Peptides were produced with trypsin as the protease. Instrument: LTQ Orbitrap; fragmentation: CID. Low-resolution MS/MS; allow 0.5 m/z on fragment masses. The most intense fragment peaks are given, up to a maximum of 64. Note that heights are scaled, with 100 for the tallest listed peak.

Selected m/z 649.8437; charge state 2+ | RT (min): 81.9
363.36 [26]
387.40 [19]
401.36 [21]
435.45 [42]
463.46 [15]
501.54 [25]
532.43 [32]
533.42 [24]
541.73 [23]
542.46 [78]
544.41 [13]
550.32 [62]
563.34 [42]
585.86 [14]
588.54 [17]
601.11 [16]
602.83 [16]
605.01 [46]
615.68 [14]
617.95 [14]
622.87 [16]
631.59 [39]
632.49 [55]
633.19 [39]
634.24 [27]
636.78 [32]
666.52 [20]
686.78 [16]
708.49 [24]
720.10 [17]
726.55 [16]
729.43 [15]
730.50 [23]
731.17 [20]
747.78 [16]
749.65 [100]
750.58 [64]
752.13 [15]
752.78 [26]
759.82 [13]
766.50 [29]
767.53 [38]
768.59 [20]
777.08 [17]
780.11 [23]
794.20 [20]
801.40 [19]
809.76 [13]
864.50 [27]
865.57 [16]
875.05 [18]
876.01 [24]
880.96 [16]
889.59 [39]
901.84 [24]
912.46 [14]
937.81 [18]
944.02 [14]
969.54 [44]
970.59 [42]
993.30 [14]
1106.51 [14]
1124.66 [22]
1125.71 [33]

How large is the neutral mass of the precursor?
Result 1297.673 Da; calc: (m/z − 1.00728) × 2.

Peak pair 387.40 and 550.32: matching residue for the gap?
The spacing of 162.92 matches tyrosine (Y), whose residue mass is 163.06.

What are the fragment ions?
435.45: y3, 563.34: y4, 749.65: y6, 912.46: y7, 969.54: y8, 387.40: b4, 550.32: b5, 864.50: b8, 1124.66: b10, 865.57: b8 M+1

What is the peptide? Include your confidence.
DTLGYVSQFLR 99%